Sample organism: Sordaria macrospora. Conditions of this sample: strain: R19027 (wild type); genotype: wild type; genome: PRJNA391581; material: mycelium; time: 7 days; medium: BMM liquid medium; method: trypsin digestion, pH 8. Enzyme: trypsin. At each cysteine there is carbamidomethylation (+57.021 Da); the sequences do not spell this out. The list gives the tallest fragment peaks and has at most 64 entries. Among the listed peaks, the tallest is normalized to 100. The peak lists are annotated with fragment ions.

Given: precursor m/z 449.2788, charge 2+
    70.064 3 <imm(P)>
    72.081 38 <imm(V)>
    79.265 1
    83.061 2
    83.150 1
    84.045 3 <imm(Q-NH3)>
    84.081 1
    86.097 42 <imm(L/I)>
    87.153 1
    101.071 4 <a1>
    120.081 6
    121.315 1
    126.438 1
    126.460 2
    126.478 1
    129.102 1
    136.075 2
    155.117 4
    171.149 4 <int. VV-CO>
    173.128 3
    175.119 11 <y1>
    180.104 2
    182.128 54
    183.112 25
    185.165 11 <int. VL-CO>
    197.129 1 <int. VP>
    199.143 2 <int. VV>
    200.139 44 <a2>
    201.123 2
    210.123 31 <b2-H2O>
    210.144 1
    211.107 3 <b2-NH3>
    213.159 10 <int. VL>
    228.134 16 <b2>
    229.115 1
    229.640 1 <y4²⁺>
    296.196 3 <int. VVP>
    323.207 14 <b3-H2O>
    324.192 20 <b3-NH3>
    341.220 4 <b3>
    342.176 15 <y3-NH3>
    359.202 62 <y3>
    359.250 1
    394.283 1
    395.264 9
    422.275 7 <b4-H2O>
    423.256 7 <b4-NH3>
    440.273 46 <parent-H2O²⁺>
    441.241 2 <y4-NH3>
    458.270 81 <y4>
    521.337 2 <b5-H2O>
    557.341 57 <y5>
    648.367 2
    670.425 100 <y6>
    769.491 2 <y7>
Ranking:
#1 QVLVVPSR - 0.99
Modifications: none
Monoisotopic mass: 896.5444 Da
Intensity explained: 83%
Bonds covered: 6 of 7
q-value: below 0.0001